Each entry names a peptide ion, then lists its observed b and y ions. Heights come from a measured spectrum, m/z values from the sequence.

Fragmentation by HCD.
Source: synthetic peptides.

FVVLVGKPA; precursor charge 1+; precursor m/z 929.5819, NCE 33
187.108	200 [y2]
247.144	430 [b2]
315.203	100 [y3]
346.213	1000 [b3]
372.224	110 [y4]
459.297	620 [b4]
471.293	60 [y5]
558.365	130 [b5]
584.377	30 [y6]
615.386	50 [b6]
743.481	40 [b7]
840.534	30 [b8]

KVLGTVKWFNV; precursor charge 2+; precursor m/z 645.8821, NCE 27
118.086	27 [y1]
228.171	342 [b2]
232.129	301 [y2]
341.255	219 [b3]
379.198	68 [y3]
398.276	41 [b4]
456.787	41 [b8 2+]
499.324	137 [b5]
530.321	137 [b9 2+]
565.277	55 [y4]
587.343	178 [b10 2+]
598.392	206 [b6]
693.372	301 [y5]
726.487	164 [b7]
792.440	123 [y6]
893.488	110 [y7]
912.567	164 [b8]
950.509	480 [y8]
1059.635	342 [b9]
1063.594	1000 [y9]
1162.662	301 [y10]
1173.678	41 [b10]

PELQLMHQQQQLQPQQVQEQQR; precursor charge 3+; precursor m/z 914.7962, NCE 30
175.119	30 [y1]
227.103	160 [b2]
303.178	20 [y2]
340.187	80 [b3]
431.236	60 [y3]
468.245	80 [b4]
560.279	60 [y4]
570.791	210 [y9 2+]
581.329	50 [b5]
617.306	160 [b10 2+]
681.335	320 [b11 2+]
688.337	170 [y5]
712.370	40 [b6]
737.877	100 [b12 2+]
787.406	130 [y6]
801.906	50 [b13 2+]
849.429	80 [b7]
850.433	30 [b14 2+]
915.464	270 [y7]
977.487	70 [b8]
978.491	40 [b16 2+]
1043.523	40 [y8]
1105.546	90 [b9]
1140.576	1000 [y9]
1233.604	110 [b10]
1268.634	110 [y10]
1361.663	60 [b11]
1381.718	40 [y11]
1474.747	50 [b12]
1602.806	70 [b13]

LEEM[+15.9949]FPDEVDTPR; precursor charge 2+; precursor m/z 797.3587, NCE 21
243.134	172 [b2]
272.172	207 [y2]
372.177	138 [b3]
373.219	172 [y3]
464.722	69 [y8 2+]
488.246	172 [y4]
519.212	276 [b4]
538.256	34 [y9 2+]
587.315	138 [y5]
611.774	69 [y10 2+]
666.280	448 [b5]
676.295	414 [y11 2+]
716.357	69 [y6]
740.817	69 [y12 2+]
831.384	34 [y7]
928.437	1000 [y8]
1075.505	241 [y9]
1106.471	34 [b9]
1221.498	34 [b10]
1222.541	103 [y10]
1322.546	34 [b11]
1351.583	69 [y11]

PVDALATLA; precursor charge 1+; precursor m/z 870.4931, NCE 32
197.128	130 [b2]
203.139	20 [y2]
312.155	660 [b3]
383.193	1000 [b4]
496.277	400 [b5]
567.314	300 [b6]
668.361	140 [b7]
781.445	20 [b8]